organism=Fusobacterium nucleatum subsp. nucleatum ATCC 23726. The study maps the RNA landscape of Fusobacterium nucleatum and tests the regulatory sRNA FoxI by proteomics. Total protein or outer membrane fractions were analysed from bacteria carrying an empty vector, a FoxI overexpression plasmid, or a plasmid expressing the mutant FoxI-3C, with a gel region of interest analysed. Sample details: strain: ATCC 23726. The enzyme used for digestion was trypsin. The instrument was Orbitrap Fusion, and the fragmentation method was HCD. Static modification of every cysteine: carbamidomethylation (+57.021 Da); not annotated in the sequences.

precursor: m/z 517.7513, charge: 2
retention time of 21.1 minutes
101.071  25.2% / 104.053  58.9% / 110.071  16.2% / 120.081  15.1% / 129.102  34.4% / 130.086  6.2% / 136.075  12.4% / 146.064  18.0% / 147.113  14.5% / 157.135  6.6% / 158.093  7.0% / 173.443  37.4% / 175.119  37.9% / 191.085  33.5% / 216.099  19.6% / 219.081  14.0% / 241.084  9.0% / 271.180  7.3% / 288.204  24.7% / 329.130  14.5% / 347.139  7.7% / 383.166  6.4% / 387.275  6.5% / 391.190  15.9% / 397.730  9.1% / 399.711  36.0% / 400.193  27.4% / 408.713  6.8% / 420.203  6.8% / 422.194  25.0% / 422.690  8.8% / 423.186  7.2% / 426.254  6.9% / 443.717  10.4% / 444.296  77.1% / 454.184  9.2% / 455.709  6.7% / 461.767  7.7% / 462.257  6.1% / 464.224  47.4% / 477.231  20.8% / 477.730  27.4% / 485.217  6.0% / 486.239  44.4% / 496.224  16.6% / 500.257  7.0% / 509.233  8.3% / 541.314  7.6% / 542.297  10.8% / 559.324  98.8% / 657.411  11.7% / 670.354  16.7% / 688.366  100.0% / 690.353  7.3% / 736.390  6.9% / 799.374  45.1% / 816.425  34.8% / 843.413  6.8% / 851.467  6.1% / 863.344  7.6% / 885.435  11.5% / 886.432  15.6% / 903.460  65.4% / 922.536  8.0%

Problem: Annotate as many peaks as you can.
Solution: 101.07 immonium Q, 104.05 immonium M, 158.09 y(1)-NH3+, 175.12 y(1)+, 191.09 a(2)+, 216.10 int. SQ, 219.08 b(2)+, 271.18 y(2)-NH3+, 288.20 y(2)+, 329.13 b(3)-H2O+, 347.14 b(3)+, 387.28 y(3)+, 399.71 y(7)-H2O++, 408.71 y(7)++, 443.72 y(8)-NH3++, 444.30 y(4)+, 509.23 prec-NH3++, 542.30 y(5)-NH3+, 559.32 y(5)+, 670.35 y(6)-H2O+, 688.37 y(6)+, 816.43 y(7)+, 885.44 y(8)-H2O+, 886.43 y(8)-NH3+, 903.46 y(8)+

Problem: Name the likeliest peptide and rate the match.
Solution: MSQEN[Deamidated]GVLR
Estimated confidence: almost certain
Alternatives: none

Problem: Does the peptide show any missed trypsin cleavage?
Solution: Zero.

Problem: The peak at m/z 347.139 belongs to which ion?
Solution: That peak, m/z 347.139, is b(3)+: the first 3 residues (MSQ), charge 1+.

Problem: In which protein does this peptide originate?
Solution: Ribosome-binding ATPase YchF (ychF, D5RB30), residues 336 to 344.

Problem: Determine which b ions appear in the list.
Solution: b2 and b3.